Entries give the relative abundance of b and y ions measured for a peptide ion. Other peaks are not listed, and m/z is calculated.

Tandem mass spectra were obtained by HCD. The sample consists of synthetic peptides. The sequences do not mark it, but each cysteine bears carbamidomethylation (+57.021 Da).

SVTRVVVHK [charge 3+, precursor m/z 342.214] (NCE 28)
147.113|22 [y1],187.108|11 [b2],222.632|2 [b4^2+]
284.172|14 [y2],369.243|1 [y6^2+],383.240|7 [y3]
419.767|100 [y7^2+],439.764|1 [b8^2+],444.257|5 [b4]
469.301|20 [y8^2+],482.309|2 [y4],543.325|4 [b5]
581.377|2 [y5],642.393|2 [b6],741.462|3 [b7]

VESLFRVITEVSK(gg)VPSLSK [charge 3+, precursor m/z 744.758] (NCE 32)
147.113|10 [y1],229.118|33 [b2],234.145|16 [y2]
316.150|9 [b3],347.229|4 [y3],366.706|2 [b6^2+]
434.261|6 [y4],436.764|5 [y7^2+],480.280|10 [y8^2+]
523.306|2 [b9^2+],529.814|5 [y9^2+],531.314|100 [y5]
587.827|4 [b10^2+],630.382|31 [y6],732.404|8 [b6]
828.986|4 [y14^2+],831.472|11 [b7],872.520|12 [y7]
902.520|9 [y15^2+],944.556|17 [b8],959.062|6 [y16^2+]
959.552|44 [y8],1002.578|51 [y17^2+],1045.604|14 [b9]
1058.620|15 [y9],1067.099|16 [y18^2+],1174.647|38 [b10]
1187.663|4 [y10],1273.715|17 [b11],1288.711|7 [y11]
1360.747|6 [b12],1602.885|5 [b13]

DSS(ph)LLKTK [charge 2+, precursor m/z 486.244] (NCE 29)
147.113|37 [y1],203.066|33 [b2],248.160|62 [y2]
301.715|4 [y5^2+],370.065|14 [b3],376.255|62 [y3]
385.215|9 [y6^2+],483.149|3 [b4],489.340|83 [y4]
596.233|4 [b5],602.424|100 [y5],769.422|20 [y6]
825.375|4 [b7]

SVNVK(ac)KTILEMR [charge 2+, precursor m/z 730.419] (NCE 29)
175.119|11 [y1],187.108|19 [b2],301.151|55 [b3]
306.159|34 [y2],400.219|22 [b4],435.202|7 [y3]
530.813|11 [y8^2+],548.286|24 [y4],570.325|9 [b5]
580.347|21 [y9^2+],637.368|100 [y10^2+],661.370|11 [y5]
698.420|11 [b6],762.418|67 [y6],890.513|81 [y7]
1060.618|73 [y8],1159.687|21 [y9],1273.730|18 [y10]

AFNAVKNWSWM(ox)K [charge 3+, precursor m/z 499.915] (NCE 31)
147.113|21 [y1],219.113|53 [b2],294.148|40 [y2]
333.156|28 [b3],404.193|11 [b4],466.243|17 [b8^2+]
480.228|35 [y3],498.242|44 [y7^2+],503.261|28 [b5]
547.776|31 [y8^2+],567.260|51 [y4],583.295|40 [y9^2+]
640.316|100 [y10^2+],713.850|16 [y11^2+],745.399|6 [b7]
753.339|30 [y5],867.382|60 [y6],931.478|37 [b8]
995.477|50 [y7],1094.545|12 [y8],1165.582|2 [y9]

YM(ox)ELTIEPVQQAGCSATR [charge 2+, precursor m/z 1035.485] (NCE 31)
175.119|4 [y1],276.167|3 [y2],311.106|30 [b2]
347.204|3 [y3],434.236|3 [y4],440.149|42 [b3]
553.233|12 [b4],587.785|2 [y11^2+],594.266|2 [y5]
651.288|11 [y6],654.280|7 [b5],722.325|10 [y7]
767.364|3 [b6],850.384|11 [y8],896.407|2 [b7]
978.442|11 [y9],1077.511|3 [y10],1174.563|100 [y11]
1303.606|50 [y12],1416.690|22 [y13],1517.738|23 [y14]
1630.822|5 [y15],1759.864|4 [y16]

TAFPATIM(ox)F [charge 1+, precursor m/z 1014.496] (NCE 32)
173.092|24 [b2],313.122|100 [y2],320.160|23 [b3]
417.213|25 [b4],426.206|26 [y3],488.250|7 [b5]
527.253|11 [y4],589.298|15 [b6],598.291|3 [y5]
695.343|93 [y6],702.382|7 [b7],842.412|16 [y7]

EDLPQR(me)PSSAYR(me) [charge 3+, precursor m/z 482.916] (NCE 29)
189.135|3 [y1],245.077|8 [b2],347.680|2 [y6^2+]
423.235|1 [y3],432.738|7 [y7^2+],496.767|16 [y8^2+]
545.294|100 [y9^2+],601.836|12 [y10^2+],659.349|5 [y11^2+]
694.352|7 [y6]

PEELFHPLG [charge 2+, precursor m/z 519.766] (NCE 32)
189.123|10 [y2],227.103|57 [b2],286.176|100 [y3]
356.145|38 [b3],377.182|39 [b6^2+],423.235|19 [y4]
425.708|13 [b7^2+],469.229|20 [b4],482.250|11 [b8^2+]
570.303|10 [y5],616.298|18 [b5],683.388|9 [y6]
753.357|41 [b6],812.430|31 [y7],850.409|1 [b7]
941.473|32 [y8]

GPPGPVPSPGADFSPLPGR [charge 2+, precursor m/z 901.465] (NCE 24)
155.081|30 [b2],175.119|2 [y1],232.140|1 [y2]
252.134|7 [b3],309.156|15 [b4],329.193|21 [y3]
406.208|4 [b5],505.277|100 [b6],539.330|11 [y5]
557.288|2 [y11^2+],602.330|4 [b7],626.362|5 [y6]
649.330|13 [y13^2+],689.362|17 [b8],747.391|13 [y15^2+]
773.430|21 [y7],824.428|71 [y17^2+],872.954|27 [y18^2+]
888.457|4 [y8],914.473|2 [b11],1029.500|12 [b12]
1113.569|20 [y11],1176.568|2 [b13],1200.601|3 [y12]
1263.600|4 [b14],1297.654|82 [y13],1396.722|2 [y14]
1473.737|9 [b16],1493.775|10 [y15],1550.796|10 [y16]
1647.849|33 [y17]

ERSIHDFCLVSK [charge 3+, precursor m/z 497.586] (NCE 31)
147.113|22 [y1],234.145|44 [y2],286.151|2 [b2]
303.668|1 [y5^2+],312.167|28 [b5^2+],333.213|12 [y3]
369.680|60 [b6^2+],373.183|13 [b3],434.715|2 [y7^2+]
443.214|27 [b7^2+],446.297|8 [y4],486.267|46 [b4]
503.245|9 [y8^2+],523.230|100 [b8^2+],579.772|30 [b9^2+]
606.328|18 [y5],623.326|12 [b5],629.306|6 [b10^2+]
672.822|3 [b11^2+],738.353|13 [b6],753.396|18 [y6]
868.423|25 [y7],885.421|7 [b7],1045.452|5 [b8]
1158.536|4 [b9]

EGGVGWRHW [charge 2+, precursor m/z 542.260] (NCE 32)
187.071|4 [b2],205.097|22 [y1],244.093|20 [b3]
342.156|24 [y2],342.672|2 [y4^2+],343.161|5 [b4]
371.183|16 [y5^2+],371.685|5 [b7^2+],420.717|11 [y6^2+]
440.215|10 [b8^2+],449.228|12 [y7^2+],477.738|16 [y8^2+]
498.257|16 [y3],684.336|19 [y4],741.358|100 [y5]
742.363|39 [b7],840.426|15 [y6],879.422|15 [b8]
897.448|16 [y7],954.469|9 [y8]

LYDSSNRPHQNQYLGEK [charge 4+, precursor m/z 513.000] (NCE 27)
147.113|4 [y1],277.155|6 [b2],333.177|4 [y3]
446.261|4 [y4],490.246|2 [y8^2+],524.262|1 [y13^3+]
535.754|1 [b9^2+],553.273|15 [y14^3+],591.615|98 [y15^3+]
591.948|100 [b15^3+],607.302|2 [y10^2+],609.324|4 [y5]
634.962|1 [b16^3+],645.970|89 [y16^3+],720.834|4 [b12^2+]
737.383|1 [y6],742.374|3 [y12^2+],785.890|5 [y13^2+]
802.366|2 [b13^2+],829.406|12 [y14^2+],851.426|3 [y7]
886.919|7 [y15^2+],887.419|7 [b15^2+]

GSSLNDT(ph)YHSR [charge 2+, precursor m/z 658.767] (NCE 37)
145.061|20 [b2],175.119|53 [y1],232.093|19 [b3]
262.151|99 [y2],345.177|7 [b4],399.210|100 [y3]
486.682|6 [y7^2+],562.273|96 [y4],972.357|15 [y7]